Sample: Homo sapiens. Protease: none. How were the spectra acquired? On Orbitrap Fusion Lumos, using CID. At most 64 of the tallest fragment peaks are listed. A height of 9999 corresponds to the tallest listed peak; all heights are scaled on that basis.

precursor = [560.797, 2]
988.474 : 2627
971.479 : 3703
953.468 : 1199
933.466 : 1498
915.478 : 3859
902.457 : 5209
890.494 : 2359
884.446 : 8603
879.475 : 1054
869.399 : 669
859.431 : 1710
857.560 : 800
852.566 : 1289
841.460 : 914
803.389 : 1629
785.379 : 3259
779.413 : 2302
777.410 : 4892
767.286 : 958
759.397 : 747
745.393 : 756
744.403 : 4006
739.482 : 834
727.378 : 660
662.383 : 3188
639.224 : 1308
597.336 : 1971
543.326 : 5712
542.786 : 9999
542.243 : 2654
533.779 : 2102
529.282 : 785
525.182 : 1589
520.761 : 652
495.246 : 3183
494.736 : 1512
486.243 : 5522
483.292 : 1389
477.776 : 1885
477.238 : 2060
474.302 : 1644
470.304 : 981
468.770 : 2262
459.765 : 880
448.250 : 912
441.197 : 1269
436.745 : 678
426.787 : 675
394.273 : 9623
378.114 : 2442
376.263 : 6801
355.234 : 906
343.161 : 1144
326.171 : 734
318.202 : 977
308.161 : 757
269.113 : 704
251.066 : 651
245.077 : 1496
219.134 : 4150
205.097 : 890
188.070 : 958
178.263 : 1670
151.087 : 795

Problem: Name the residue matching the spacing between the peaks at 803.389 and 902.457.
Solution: The distance between the peaks is 99.068, which fits the residue mass of valine (V), 99.068.

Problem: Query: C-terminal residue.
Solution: L/I (leucine or isoleucine).

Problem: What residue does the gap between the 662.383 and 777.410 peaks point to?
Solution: For a gap of 115.027, the match is aspartate (D), with residue mass 115.027.

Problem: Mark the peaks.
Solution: [(219.134, "y2"), (318.202, "y3"), (474.302, "y4"), (662.383, "y6"), (777.410, "y7"), (890.494, "y8"), (803.389, "b7"), (902.457, "b8"), (495.246, "b9^2+"), (543.326, "y5-H2O"), (759.397, "y7-H2O"), (436.745, "y8-H2O^2+"), (326.171, "b3-H2O"), (441.197, "b4-H2O"), (542.243, "b5-H2O"), (785.379, "b7-H2O"), (884.446, "b8-H2O"), (971.479, "b9-H2O"), (486.243, "b9-H2O^2+")]

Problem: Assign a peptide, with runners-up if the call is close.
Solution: ETIDTSRVSL
Posterior probability: 99%
Alternative assignments: none

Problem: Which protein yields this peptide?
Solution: ADP-dependent glucokinase (ADPGK, Q9BRR6), residues 418 to 427.

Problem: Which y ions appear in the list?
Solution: y2, y3, y4, y6, y7 and y8.

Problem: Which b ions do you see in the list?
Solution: b7, b8 and b9.

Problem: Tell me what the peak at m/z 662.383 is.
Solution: Assignment for m/z 662.383: y6, i.e. the last 6 residues (TSRVSL), charge 1+.